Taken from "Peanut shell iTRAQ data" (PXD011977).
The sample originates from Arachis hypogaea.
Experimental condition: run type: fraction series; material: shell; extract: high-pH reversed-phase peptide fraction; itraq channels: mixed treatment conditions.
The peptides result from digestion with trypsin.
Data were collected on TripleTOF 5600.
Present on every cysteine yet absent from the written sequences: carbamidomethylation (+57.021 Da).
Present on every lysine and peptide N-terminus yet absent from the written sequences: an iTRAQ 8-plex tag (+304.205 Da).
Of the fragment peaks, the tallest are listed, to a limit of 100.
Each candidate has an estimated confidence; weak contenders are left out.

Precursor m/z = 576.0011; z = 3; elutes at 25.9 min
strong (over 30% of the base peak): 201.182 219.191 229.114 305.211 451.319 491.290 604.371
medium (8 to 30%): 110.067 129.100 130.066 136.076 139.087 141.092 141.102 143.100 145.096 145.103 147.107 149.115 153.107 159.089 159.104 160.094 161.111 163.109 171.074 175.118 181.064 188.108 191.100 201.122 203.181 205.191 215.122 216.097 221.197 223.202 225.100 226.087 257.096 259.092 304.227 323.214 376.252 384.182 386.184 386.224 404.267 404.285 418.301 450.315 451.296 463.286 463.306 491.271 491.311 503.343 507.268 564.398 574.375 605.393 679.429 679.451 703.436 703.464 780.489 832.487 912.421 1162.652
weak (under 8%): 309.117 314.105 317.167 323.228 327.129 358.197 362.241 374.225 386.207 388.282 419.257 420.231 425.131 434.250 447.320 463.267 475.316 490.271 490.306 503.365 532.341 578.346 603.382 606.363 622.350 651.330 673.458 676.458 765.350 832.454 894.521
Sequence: WLVENTDIK (99%)
PTMs: only the fixed ones
Elemental formula: C65[13C]14H128N18[15N]2O22
Monoisotopic mass: 1724.9922 Da
Error: -6.2 ppm
Bonds covered: 8 of 8
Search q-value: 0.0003
Order not shown by the fragments: none
Peak annotations:
159.089 immonium W
305.211 intact tag
451.319 y1
463.306 a1
491.290 b1
564.398 y2
604.371 b2
679.429 y3
703.436 b3
780.489 y4
832.487 b4
894.521 y5